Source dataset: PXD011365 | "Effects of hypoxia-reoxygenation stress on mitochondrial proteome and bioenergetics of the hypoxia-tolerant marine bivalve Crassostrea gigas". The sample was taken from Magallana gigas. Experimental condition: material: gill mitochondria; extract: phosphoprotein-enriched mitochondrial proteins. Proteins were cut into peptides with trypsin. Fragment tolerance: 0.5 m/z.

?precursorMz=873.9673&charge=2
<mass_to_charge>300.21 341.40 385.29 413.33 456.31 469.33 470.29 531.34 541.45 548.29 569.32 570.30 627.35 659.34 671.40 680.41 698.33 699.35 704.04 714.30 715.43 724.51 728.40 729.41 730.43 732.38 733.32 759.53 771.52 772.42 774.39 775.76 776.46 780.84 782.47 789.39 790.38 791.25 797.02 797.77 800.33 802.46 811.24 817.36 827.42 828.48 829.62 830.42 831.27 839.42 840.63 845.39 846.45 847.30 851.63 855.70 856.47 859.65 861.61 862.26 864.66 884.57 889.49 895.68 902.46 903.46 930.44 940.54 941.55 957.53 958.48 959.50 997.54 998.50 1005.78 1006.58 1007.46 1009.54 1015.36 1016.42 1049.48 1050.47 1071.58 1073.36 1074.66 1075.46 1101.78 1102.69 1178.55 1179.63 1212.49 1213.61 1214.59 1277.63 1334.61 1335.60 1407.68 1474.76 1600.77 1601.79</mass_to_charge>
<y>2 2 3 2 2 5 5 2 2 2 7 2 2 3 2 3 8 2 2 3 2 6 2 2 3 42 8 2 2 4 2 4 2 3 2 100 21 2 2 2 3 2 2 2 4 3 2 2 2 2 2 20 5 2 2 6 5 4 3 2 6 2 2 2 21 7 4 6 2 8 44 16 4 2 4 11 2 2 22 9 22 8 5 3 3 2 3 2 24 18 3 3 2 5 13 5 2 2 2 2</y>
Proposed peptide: LADIGVEFIGPSSNSIK - 99%
Modified residues: none | Molecular formula: C78H127N19O26 | Theoretical neutral mass: 1745.9200 Da | Matched intensity: 72% | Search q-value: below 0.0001 | From protein: Propionyl-CoA carboxylase alpha chain, mitochondrial (A0A8W8IXM5) | Organism: Magallana gigas | Observed mass: 1745.920 Da | Order not shown by the fragments: L1-D3, P11-S12, S13-I16
Annotation: b3 at 300.21, a4 at 385.29, y5 at 548.29, b6 at 569.32, b6+i at 570.30, b7-H2O at 680.41, b7 at 698.33, b7+i at 699.35, y7-H2O at 714.30, y7 at 732.38, y7+i at 733.32, y8-NH3 at 772.42, y8 at 789.39, y8+i at 790.38, b8-H2O at 827.42, b8 at 845.39, b8+i at 846.45, y9 at 902.46, y9+i at 903.46, a9 at 930.44, b9-H2O at 940.54, b9-H2O+i at 941.55, b9 at 958.48, b9+i at 959.50, b10-H2O at 997.54, b10 at 1015.36, b10+i at 1016.42, y10 at 1049.48, y10+i at 1050.47, y11 at 1178.55, y11+i at 1179.63, y12 at 1277.63, y13 at 1334.61, y13+i at 1335.60, b16 at 1600.77, b16+i at 1601.79